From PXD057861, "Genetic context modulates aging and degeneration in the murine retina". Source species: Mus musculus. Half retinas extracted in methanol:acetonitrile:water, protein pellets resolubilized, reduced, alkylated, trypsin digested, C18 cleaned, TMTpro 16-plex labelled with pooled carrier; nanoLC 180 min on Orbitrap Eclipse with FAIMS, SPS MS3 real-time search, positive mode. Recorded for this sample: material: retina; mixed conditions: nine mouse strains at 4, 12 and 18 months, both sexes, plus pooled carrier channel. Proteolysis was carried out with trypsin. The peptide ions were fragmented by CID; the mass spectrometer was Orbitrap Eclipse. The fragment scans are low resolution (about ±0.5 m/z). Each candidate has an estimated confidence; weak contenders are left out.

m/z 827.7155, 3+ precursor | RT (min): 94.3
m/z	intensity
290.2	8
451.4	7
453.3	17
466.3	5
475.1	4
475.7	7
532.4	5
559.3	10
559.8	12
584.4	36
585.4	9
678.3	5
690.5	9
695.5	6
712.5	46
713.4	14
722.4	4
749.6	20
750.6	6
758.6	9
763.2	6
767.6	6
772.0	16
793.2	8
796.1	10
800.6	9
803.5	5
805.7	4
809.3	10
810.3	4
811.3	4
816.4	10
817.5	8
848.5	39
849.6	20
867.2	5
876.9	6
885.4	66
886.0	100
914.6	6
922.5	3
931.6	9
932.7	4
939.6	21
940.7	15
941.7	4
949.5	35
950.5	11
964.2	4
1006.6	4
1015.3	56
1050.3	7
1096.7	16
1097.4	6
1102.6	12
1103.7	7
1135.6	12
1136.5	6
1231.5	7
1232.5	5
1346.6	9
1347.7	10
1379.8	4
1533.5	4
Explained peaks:
- 290.2: y2
- 453.3: y3
- 584.4: y4
- 585.4: y4 iso1
- 678.3: b4
- 690.5: b10(2+)
- 695.5: y5-NH3
- 712.5: y5
- 713.4: y5 iso1
- 749.6: b5
- 750.6: b5 iso1
- 772.0: b11(2+)
- 848.5: b6
- 849.6: b6 iso1
- 867.2: y13(2+)
- 885.4: b13(2+)
- 939.6: y7
- 940.7: y7 iso1
- 949.5: b7 or b14(2+)
- 1015.3: b15(2+)
- 1096.7: b16(2+)
- 1102.6: y8
- 1103.7: y8 iso1
- 1135.6: b8
- 1136.5: b8 iso1
- 1231.5: y9
- 1232.5: y9 iso1
- 1346.6: y10
- 1379.8: b10
Best hit: [TMTpro]-NSDGAVTWDEYNIQMYDR
How sure: near certain
Chemical formula: C101[13C]7H158N26[15N]2O37S